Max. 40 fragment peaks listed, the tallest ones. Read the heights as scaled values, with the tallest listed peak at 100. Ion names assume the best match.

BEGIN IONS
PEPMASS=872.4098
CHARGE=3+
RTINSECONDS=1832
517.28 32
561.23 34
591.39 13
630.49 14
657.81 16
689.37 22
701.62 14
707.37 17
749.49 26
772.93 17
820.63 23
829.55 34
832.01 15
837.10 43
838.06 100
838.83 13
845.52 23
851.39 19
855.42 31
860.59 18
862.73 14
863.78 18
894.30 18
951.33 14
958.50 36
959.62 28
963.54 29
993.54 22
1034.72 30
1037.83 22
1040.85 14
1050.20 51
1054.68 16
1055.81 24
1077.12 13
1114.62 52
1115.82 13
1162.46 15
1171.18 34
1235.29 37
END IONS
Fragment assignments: y4 (517.28), y5 +L (630.49), y6 +A (701.62), y8 +EQ (958.50), b12^2+ (657.81), b14^2+ +DD (772.93), b16^2+ +IE (894.30), b18^2+ +QA (993.54), b19^2+ +L (1050.20), b20^2+ +E (1114.62), b21^2+ +I (1171.18), b22^2+ +Q (1235.29), y7 or b15^2+ (829.55), y8 isotope (959.62)
Top candidate: LTHDEGLSDAQM(ox)DDIEQALEIQK (confidence 90%)
Modifications: oxidation on M12; Elemental formula: C108H175N29O44S; Error: +0.3 ppm; Share of listed intensity explained: 40%; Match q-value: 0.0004; Neutral mass: 2614.208 Da; Stretches of unproven order: L1-M12

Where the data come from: Taxonomy: Eubacterium limosum. Anaerobic cultures harvested at OD600 0.45; cryogrinding, RIPA and urea/thiourea lysis, TCA precipitation, trypsin digestion; 2D LC (high-pH C18, 8 fractions, then low-pH C18) on Orbitrap Fusion with CID/ETD ion-trap MS2. Recorded for this sample: strain: ATCC 8486; material: cells; medium: defined medium with 50 mM proline betaine; treatment: growth substrate proline betaine. The proteins underwent trypsin digestion. Data acquired on Orbitrap Fusion. Fragment masses are of low resolution, good to about 0.5 m/z.